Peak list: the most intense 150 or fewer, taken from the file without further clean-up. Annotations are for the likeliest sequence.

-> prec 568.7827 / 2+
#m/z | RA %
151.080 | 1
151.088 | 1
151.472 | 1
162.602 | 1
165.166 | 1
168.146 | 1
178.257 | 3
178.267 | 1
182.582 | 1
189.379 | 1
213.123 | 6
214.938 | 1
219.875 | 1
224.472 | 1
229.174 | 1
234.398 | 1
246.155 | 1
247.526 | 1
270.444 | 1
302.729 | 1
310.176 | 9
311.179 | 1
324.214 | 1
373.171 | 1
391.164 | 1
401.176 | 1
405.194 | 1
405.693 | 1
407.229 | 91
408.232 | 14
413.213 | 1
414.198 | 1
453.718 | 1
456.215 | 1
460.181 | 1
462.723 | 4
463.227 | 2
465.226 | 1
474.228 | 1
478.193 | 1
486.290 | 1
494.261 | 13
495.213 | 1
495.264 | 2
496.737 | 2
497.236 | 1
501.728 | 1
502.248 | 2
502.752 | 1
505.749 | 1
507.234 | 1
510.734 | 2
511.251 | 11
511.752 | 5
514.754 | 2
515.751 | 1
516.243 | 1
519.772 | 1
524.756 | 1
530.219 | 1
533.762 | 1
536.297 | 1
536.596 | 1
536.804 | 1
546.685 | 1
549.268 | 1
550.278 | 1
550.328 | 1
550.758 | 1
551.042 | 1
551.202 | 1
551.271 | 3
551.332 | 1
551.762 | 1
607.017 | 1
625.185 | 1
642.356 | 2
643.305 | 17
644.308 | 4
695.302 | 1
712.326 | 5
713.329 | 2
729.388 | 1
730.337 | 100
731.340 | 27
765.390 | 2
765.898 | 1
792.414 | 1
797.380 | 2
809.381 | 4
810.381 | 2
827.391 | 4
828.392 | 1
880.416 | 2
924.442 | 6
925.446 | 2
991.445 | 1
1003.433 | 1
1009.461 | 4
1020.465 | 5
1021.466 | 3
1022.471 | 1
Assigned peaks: {"213.123": "y2", "310.176": "y3", "407.229": "y4", "494.261": "y5", "401.176": "b3", "530.219": "b4", "643.305": "b5", "730.337": "b6", "827.391": "b7", "414.198": "b7(2+)", "924.442": "b8", "462.723": "b8(2+)", "511.251": "b9(2+)", "712.326": "b6-H2O", "809.381": "b7-H2O", "405.194": "b7-H2O(2+)", "453.718": "b8-H2O(2+)", "502.248": "b9-H2O(2+)", "311.179": "y3 isotope", "405.693": "b7-H2O(2+) isotope", "408.232": "y4 isotope", "463.227": "b8(2+) isotope", "495.264": "y5 isotope", "502.752": "b9-H2O(2+) isotope", "511.752": "b9(2+) isotope", "644.308": "b5 isotope", "713.329": "b6-H2O isotope", "731.340": "b6 isotope", "810.381": "b7-H2O isotope", "828.392": "b7 isotope", "925.446": "b8 isotope"}
Possible peptides:
1. REDEISPPPP (99%)
PTMs: none
Chemical formula: C49H77N13O18
Calculated mass: 1135.5510 Da
Explained intensity: 85%
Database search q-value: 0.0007
Protein: cAMP-dependent protein kinase type I-alpha regulatory subunit (PRKAR1A, P10644)
Precursor neutral mass: 1135.551 Da

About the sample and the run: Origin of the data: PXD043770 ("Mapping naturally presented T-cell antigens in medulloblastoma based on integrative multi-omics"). In terms of species, the sample is from Homo sapiens. Immunopeptidomics atlas of medulloblastoma: HLA class I and class II peptides were immunoprecipitated from tumors of patients and sequenced by LC-MS/MS to find tumor-associated antigens, compared against a benign immunopeptidome database and integrated with transcriptomic and epigenetic data. Each tumor gives HLA class I and, for some, class II eluates, often with repeated injections. Conditions of this sample: material: brain tumor tissue; clinical group: medulloblastoma; extract: HLA class I immunoprecipitation (W6/32). The peptides were analyzed without enzymatic digestion. Spectra were recorded on Orbitrap Fusion Lumos using CID fragmentation.